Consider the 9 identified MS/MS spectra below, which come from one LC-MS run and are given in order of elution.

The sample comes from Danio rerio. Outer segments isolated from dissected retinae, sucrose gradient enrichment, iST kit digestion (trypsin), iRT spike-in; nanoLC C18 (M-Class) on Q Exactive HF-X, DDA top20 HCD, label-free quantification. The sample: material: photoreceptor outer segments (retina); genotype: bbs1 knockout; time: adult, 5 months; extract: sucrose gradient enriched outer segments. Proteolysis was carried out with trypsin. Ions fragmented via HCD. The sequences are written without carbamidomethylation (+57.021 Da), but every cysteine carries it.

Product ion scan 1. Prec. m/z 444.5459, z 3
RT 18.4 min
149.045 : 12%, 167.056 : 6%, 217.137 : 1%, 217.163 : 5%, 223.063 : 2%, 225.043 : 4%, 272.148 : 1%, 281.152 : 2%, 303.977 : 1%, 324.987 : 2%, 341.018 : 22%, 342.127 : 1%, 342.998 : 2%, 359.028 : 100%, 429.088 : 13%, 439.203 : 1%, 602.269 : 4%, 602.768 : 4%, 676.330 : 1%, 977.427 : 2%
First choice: KPEDWDEREK - 90%
Theoretical neutral mass: 1330.6153 Da; Intensity explained: 7%; Protein: Calreticulin (calr, F1Q8W8); Taxon: Danio rerio; Measured neutral mass: 1330.616 Da; Residues the ladder does not order: P2-E3, D4-W5, E7-K10
Peaks accounted for:
y4++: 281.152
y5: 676.330
y7: 977.427
y9++: 602.269
y4-H2O++: 272.148
y9++ isotope: 602.768

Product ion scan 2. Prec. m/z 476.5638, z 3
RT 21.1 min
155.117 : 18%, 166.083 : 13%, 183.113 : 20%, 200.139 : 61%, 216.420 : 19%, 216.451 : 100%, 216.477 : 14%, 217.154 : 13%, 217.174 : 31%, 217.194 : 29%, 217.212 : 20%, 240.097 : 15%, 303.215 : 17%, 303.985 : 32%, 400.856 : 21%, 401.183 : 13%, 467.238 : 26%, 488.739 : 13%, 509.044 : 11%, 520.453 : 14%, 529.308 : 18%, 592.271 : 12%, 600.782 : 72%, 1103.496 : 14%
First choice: NLPDDENTPEKR - 90%
Theoretical neutral mass: 1426.6688 Da; Intensity explained: 35%; Measured neutral mass: 1426.670 Da; Residues the ladder does not order: N1-L2, D4-T8, P9-E10, K11-R12
Peaks accounted for:
y2: 303.215
y4: 529.308
y9: 1103.496
y10++: 600.782
y10+++: 400.856
y10-NH3++: 592.271
a2: 200.139

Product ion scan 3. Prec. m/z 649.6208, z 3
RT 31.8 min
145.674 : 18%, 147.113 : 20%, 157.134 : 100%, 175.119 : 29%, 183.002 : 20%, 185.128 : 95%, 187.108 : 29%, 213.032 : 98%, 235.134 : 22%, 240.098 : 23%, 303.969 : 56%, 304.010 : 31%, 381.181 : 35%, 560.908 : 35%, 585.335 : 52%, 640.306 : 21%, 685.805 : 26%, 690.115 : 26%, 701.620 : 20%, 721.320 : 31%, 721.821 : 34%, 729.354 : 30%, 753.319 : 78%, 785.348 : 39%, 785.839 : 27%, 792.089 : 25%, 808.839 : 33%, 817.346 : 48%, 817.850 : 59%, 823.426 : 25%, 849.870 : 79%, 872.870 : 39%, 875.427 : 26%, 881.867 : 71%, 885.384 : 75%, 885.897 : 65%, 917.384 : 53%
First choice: LAEQAERYDEM[+15.9949]VDSM[+15.9949]K - 90%
Theoretical neutral mass: 1945.8397 Da; Intensity explained: 56%; Protein: 14-3-3 protein epsilon (ywhae1, Q7ZW20); Taxon: Danio rerio; Measured neutral mass: 1945.841 Da; Residues the ladder does not order: A5-D13, S14-M15
Peaks accounted for:
y1: 147.113
y3: 381.181
y12++: 753.319
y13++: 817.346
y14++: 881.867
y15++: 917.384
b2: 185.128
y12-CH4SO++: 721.320
y13-CH4SO++: 785.348
y13-NH3++: 808.839
y14-CH4SO++: 849.870
y14-H2O++: 872.870
y15-CH4SO++: 885.384
a2: 157.134
y12-CH4SO++ isotope: 721.821
y13++ isotope: 817.850

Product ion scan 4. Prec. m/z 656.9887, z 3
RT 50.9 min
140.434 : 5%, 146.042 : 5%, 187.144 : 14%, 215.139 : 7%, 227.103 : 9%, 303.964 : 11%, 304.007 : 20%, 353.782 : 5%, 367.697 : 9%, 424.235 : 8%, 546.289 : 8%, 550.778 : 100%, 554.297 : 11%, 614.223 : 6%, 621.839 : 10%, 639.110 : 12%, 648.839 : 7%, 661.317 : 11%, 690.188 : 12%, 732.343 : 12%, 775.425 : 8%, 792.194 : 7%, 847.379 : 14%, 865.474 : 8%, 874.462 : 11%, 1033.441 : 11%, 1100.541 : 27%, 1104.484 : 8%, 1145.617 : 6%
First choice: KAEPQPTLADADADLEER - 90%
Theoretical neutral mass: 1967.9436 Da; Intensity explained: 26%; Protein: Charged multivesicular body protein 2a (chmp2a, Q7ZW25); Taxon: Danio rerio; Measured neutral mass: 1967.944 Da; Residues the ladder does not order: K1-Q5, P6-L8, D10-A11, L15-R18
Peaks accounted for:
y4: 546.289
y5: 661.317
y6: 732.343
y7: 847.379
y9: 1033.441
y10: 1104.484
b5: 554.297
b8: 865.474
b7-H2O++: 367.697
b8-H2O++: 424.235

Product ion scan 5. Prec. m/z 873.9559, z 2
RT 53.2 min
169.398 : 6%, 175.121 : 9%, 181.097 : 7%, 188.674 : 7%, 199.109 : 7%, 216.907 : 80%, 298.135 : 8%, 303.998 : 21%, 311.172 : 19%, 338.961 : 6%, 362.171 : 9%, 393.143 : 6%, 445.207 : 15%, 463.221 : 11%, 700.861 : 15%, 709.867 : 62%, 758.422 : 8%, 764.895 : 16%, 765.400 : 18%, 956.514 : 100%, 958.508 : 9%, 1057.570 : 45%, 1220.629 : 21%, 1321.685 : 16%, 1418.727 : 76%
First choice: ISQPTYTPTQQDVLR - 99%
Theoretical neutral mass: 1745.8948 Da; Intensity explained: 73%; Protein: Adenylate cyclase-inhibiting G alpha protein (gnai3, A9JTC8); Taxon: Danio rerio; Measured neutral mass: 1745.897 Da; Residues the ladder does not order: I1-Q3, P8-T9, Q10-L14
Peaks accounted for:
y1: 175.121
y6: 758.422
y8: 956.514
y9: 1057.570
y10: 1220.629
y11: 1321.685
y12: 1418.727
y12++: 709.867
y12-H2O++: 700.861
y13-H2O++: 764.895
b3-H2O: 311.172
internal PT-H2O: 181.097
internal PT: 199.109
internal PTY: 362.171
internal PTYT: 463.221
y13-H2O++ isotope: 765.400

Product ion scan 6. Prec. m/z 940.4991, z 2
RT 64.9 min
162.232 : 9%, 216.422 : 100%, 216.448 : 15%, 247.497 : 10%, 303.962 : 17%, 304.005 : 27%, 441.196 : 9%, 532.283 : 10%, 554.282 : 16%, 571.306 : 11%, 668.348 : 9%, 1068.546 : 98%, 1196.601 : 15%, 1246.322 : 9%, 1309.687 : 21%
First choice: QTEVLLQPNPIDQTGAR - 90%
Theoretical neutral mass: 1878.9799 Da; Intensity explained: 48%; Protein: Endophilin-B2b isoform X1 (sh3glb2b, A0A8M9Q303); Taxon: Danio rerio; Measured neutral mass: 1878.984 Da; Residues the ladder does not order: Q1-L5, P8-D12, Q13-R17
Peaks accounted for:
y5: 532.283
y10: 1068.546
y11: 1196.601
y12: 1309.687
b5: 571.306
b4-NH3: 441.196
b5-NH3: 554.282

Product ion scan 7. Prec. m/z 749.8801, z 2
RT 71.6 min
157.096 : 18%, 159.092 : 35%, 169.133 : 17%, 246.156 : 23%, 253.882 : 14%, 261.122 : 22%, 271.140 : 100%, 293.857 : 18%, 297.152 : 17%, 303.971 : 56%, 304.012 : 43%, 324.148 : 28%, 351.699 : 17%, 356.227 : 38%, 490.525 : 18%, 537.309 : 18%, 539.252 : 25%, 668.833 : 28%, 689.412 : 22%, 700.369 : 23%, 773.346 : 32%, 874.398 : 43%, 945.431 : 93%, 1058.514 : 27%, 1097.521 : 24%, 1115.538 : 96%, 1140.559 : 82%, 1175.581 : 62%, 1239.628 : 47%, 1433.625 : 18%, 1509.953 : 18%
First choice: VGNLGLATSFYNDK - 99%
Theoretical neutral mass: 1497.7464 Da; Intensity explained: 40%; Protein: RNA helicase (ddx3xa, A0A8M9QFI7); Taxon: Danio rerio; Measured neutral mass: 1497.746 Da; Residues the ladder does not order: V1-G2, S9-K14
Peaks accounted for:
y6: 773.346
y7: 874.398
y8: 945.431
y9: 1058.514
y10: 1115.538
b2: 157.096
b3: 271.140
y10-H2O: 1097.521
b6-NH3: 537.309

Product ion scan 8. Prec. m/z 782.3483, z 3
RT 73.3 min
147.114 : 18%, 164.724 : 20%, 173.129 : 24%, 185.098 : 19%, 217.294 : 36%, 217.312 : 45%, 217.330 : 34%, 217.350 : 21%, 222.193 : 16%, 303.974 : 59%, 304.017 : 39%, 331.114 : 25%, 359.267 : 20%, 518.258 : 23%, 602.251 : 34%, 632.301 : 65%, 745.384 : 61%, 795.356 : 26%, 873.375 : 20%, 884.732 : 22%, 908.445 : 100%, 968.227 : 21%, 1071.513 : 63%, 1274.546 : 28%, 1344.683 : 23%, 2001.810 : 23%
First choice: SNEYHLEDNTAYYLNDLDR - 90%
Theoretical neutral mass: 2344.0244 Da; Intensity explained: 41%; Protein: Guanine nucleotide-binding protein G(Z) subunit alpha (gnaz, A0AC58GLT8); Taxon: Danio rerio; Measured neutral mass: 2344.023 Da; Residues the ladder does not order: S1-E7, D8-T10, D16-R19
Peaks accounted for:
y4: 518.258
y5: 632.301
y6: 745.384
y7: 908.445
y8: 1071.513
b7: 873.375
b10++: 602.251

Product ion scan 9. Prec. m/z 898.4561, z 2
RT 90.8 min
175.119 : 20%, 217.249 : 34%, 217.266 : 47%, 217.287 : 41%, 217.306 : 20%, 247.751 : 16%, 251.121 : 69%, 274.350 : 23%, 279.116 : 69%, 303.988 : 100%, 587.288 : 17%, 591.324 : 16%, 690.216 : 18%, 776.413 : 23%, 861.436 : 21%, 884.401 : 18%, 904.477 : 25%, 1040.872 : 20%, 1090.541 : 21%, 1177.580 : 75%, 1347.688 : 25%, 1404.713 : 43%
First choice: MFIGGLSWQTTQEGLK - 90%
Theoretical neutral mass: 1794.8975 Da; Intensity explained: 46%; Measured neutral mass: 1794.898 Da; Residues the ladder does not order: M1-F2, G5-L6, T10-K16
Peaks accounted for:
y7: 776.413
y8: 904.477
y9: 1090.541
y10: 1177.580
y12: 1347.688
y13: 1404.713
b2: 279.116
a2: 251.121